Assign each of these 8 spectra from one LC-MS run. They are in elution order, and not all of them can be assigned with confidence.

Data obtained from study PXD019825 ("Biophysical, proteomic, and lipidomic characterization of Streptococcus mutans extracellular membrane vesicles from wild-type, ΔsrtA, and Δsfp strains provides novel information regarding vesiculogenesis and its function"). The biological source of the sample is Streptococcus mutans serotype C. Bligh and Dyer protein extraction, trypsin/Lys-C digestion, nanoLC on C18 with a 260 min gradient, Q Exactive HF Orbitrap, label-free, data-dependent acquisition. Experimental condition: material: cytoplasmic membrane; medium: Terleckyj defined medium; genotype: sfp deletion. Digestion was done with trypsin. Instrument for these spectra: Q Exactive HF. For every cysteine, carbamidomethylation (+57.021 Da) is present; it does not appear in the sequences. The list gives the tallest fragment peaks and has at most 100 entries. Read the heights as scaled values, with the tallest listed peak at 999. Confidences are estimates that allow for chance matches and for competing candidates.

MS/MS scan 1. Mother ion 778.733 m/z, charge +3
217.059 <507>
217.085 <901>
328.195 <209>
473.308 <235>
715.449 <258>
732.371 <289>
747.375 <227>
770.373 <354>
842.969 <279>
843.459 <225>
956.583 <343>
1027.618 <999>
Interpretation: GGLGAM(+15.99)M(+15.99)GTSQANVAQINKLNVK
Posterior probability: 60%
Runners-up: something else (40%)
Fragment assignments:
y4: 473.31
y6: 715.45
y16(2+): 842.97
y8: 956.58
y9: 1027.62

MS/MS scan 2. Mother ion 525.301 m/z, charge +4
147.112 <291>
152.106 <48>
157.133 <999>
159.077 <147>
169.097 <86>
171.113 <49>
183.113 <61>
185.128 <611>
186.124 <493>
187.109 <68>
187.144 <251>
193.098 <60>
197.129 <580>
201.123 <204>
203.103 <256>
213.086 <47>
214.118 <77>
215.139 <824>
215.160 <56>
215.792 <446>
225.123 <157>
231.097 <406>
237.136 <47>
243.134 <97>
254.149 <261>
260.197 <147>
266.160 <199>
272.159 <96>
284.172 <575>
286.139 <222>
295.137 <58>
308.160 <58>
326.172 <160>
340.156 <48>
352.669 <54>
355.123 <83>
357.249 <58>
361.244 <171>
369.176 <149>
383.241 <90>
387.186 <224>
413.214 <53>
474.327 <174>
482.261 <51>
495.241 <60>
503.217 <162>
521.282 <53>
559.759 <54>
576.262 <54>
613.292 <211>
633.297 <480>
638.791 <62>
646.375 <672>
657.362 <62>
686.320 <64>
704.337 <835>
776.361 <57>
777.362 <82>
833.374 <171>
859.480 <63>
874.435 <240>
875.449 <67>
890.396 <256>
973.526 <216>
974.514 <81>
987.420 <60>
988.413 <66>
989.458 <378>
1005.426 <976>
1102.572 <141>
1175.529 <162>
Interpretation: NVQLKDVSIKNNVGDITIK
Posterior probability: 90%
Runners-up: none
Backbone bonds with an ion: 8 of 18
Fragment assignments:
y1: 147.11
a2: 186.12
b2: 214.12
y2: 260.20
y3: 361.24
y4: 474.33
y6: 646.38
y8: 859.48
y9: 973.53

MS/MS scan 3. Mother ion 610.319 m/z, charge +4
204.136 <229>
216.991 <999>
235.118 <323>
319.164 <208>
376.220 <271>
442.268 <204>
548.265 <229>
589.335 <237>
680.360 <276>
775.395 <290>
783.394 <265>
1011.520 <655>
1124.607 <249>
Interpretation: KAELFSQEFPHIHVVQGDGTAK
Posterior probability: 90%
Runners-up: none
Backbone bonds with an ion: 7 of 21
Fragment assignments:
int PH: 235.12
y4: 376.22
b4: 442.27
y6: 548.27
b5: 589.34
y8: 775.40
y10: 1011.52
y11: 1124.61

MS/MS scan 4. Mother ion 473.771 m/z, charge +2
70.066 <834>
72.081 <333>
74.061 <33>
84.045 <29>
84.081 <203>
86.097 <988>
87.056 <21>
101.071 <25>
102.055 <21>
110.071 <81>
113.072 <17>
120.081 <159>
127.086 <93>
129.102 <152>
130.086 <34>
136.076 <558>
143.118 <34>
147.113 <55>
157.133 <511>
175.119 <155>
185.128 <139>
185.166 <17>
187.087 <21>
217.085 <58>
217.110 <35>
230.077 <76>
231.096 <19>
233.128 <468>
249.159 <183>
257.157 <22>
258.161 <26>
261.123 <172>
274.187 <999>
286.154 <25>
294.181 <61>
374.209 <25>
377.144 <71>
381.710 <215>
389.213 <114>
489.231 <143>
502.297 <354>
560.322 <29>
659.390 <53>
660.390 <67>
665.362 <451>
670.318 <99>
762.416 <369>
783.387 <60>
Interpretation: ALPYLDVR
Posterior probability: 99%
Runners-up: none
Backbone bonds with an ion: 6 of 7
Fragment assignments:
imm(P): 70.07
imm(V): 72.08
imm(L/I): 86.10
imm(Y): 136.08
a2: 157.13
y1: 175.12
b2: 185.13
int PY-CO: 233.13
y2-NH3: 257.16
int PY: 261.12
y2: 274.19
int LPY: 374.21
y6(2+): 381.71
y3: 389.21
int PYLD: 489.23
y4: 502.30
y5: 665.36
y6: 762.42

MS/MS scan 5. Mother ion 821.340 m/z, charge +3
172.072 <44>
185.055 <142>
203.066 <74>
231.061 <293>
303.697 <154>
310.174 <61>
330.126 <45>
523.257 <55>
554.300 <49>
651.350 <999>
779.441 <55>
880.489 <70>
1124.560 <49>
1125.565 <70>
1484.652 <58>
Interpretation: DDVGNSEDFDEDDETKPPFYK
Posterior probability: 90%
Runners-up: none
Backbone bonds with an ion: 8 of 20
Fragment assignments:
int GN: 172.07
a2: 203.07
b2: 231.06
y2: 310.17
b3: 330.13
y4: 554.30
y5: 651.35
y6: 779.44
y7: 880.49
y9: 1124.56

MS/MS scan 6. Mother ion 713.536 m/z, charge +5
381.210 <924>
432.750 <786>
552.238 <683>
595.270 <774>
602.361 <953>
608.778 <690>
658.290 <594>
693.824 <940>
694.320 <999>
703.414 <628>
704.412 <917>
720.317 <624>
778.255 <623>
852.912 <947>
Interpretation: TGETYHYHNLVAFYYGGGELYKDGGNIYYAK
Posterior probability: 60%
Runners-up: something else (40%)
Fragment assignments:
y3: 381.21
b5: 552.24
b10(2+): 608.78
b12(2+): 693.82
b12(2+) M+1: 694.32
y16(2+): 852.91

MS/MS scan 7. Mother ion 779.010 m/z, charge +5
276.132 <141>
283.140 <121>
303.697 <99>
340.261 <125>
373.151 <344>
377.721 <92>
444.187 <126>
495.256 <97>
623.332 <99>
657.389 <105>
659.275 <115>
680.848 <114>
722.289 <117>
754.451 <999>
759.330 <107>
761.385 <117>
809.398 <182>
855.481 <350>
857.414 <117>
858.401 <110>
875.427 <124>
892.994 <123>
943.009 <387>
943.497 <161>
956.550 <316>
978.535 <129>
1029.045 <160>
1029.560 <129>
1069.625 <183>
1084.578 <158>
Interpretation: QFNATDVVKLEDFQAQTATTADGIEKLTTPPSNVLK
Posterior probability: 90%
Runners-up: none
Backbone bonds with an ion: 12 of 35
Fragment assignments:
b2: 276.13
b3-NH3: 373.15
y7(2+): 377.72
b4-NH3: 444.19
int PPSNV: 495.26
b11(2+): 623.33
y6: 657.39
b6-H2O: 659.28
b12(2+): 680.85
y7: 754.45
b7-NH3: 759.33
b14-H2O(2+): 809.40
y8: 855.48
b8-H2O: 857.41
b8-NH3: 858.40
b8: 875.43
y18(2+): 943.01
y9: 956.55
y19(2+): 978.54
y20(2+): 1029.05
y10: 1069.63
y21-NH3(2+): 1084.58

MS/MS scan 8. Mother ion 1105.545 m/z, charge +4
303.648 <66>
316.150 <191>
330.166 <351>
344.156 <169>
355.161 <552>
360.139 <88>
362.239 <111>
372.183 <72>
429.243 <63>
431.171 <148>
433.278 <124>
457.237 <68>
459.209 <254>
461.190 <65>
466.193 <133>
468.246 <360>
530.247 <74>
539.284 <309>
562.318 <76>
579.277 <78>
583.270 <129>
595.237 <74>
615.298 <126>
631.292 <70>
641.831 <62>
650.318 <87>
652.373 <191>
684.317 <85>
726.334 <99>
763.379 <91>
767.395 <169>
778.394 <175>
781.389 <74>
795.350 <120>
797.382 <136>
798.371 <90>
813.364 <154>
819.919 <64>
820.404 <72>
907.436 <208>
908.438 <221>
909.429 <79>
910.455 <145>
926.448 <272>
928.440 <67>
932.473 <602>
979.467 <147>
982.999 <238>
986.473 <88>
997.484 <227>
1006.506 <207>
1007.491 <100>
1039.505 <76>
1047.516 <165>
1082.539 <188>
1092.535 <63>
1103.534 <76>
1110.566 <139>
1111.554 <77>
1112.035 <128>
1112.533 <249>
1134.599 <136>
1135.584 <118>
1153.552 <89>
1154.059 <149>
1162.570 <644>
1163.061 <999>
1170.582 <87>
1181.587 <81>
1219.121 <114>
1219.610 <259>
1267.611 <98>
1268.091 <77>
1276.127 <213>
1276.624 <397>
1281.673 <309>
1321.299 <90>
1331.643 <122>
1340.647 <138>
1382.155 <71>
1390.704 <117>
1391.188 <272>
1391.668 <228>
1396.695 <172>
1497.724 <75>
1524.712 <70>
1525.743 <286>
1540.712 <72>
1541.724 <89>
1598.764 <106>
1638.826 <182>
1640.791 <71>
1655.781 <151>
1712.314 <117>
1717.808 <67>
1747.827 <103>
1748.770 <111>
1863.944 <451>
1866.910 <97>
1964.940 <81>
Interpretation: SIEEPQELAIDSLDVTQNITEETPQIEDFKVESEEASKK
Posterior probability: 99%
Runners-up: none
Backbone bonds with an ion: 26 of 38
Fragment assignments:
int IDS: 316.15
b3: 330.17
int TQN: 344.16
int EPQ: 355.16
int TEE: 360.14
y3: 362.24
y4: 433.28
int TQNI: 457.24
b4: 459.21
int TEET: 461.19
int PQEL: 468.25
int PQELA: 539.28
y5: 562.32
int PQIED: 583.27
b6: 684.32
y13(2+): 763.38
y7: 778.39
b7-H2O: 795.35
b7: 813.36
y14(2+): 819.92
y8: 907.44
b8-H2O: 908.44
b8-NH3: 909.43
b8: 926.45
y16(2+): 932.47
b9-H2O: 979.47
y17(2+): 983.00
b9: 997.48
y9: 1006.51
y18(2+): 1047.52
y19-NH3(2+): 1103.53
b10: 1110.57
y19(2+): 1112.04
y19(2+) M+1: 1112.53
y10: 1134.60
y20-H2O(2+): 1153.55
y20-NH3(2+): 1154.06
y20(2+): 1162.57
y20(2+) M+1: 1163.06
y21(2+): 1219.12
y22-NH3(2+): 1267.61
y22(2+): 1276.13
y22(2+) M+1: 1276.62
y11: 1281.67
y23-NH3(2+): 1331.64
y24-NH3(2+): 1382.16
y12: 1396.70
y26(2+): 1497.72
y13: 1525.74
y14: 1638.83
y16: 1863.94
b18-H2O: 1964.94